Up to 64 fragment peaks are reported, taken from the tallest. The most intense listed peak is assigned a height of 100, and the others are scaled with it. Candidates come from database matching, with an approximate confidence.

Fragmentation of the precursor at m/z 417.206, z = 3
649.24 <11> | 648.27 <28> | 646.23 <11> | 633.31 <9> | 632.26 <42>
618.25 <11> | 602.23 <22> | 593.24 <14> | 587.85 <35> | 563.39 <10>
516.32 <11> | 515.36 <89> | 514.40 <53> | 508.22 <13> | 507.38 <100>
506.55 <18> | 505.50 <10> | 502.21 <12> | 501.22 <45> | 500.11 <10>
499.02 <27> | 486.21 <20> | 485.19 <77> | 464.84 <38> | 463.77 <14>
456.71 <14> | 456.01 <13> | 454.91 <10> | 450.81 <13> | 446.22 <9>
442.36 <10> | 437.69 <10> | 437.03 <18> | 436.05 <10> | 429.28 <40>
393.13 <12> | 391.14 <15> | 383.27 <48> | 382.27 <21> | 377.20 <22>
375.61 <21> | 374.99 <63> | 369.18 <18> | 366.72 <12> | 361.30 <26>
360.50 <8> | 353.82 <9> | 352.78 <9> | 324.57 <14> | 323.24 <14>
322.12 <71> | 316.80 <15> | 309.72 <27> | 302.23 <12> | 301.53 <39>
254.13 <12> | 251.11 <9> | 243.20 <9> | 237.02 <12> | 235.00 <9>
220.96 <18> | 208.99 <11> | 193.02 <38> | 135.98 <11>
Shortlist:
#1 GYRP[Oxidation]QFYFR, probability 60%
#2 none of these, probability 40%
Neutral mass: 1248.596 Da
Explained peaks: {"imm. Y": 135.98, "a_2": 193.02, "b_2": 220.96, "b_5^2+": 309.72, "y_4^2+": 316.80, "y_2": 322.12, "b_3": 377.20, "b_6^2+": 383.27, "b_7^2+": 464.84, "y_3": 485.19, "y_3 isotope": 486.21, "y_7^2+": 515.36, "b_5": 618.25, "y_4": 632.26, "y_4 isotope": 633.31}

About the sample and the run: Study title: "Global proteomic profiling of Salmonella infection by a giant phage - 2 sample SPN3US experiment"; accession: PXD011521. Protein cleavage by trypsin. Mass spectrometer used: LTQ Orbitrap Velos. Fragment masses are of low resolution, good to about 0.5 m/z.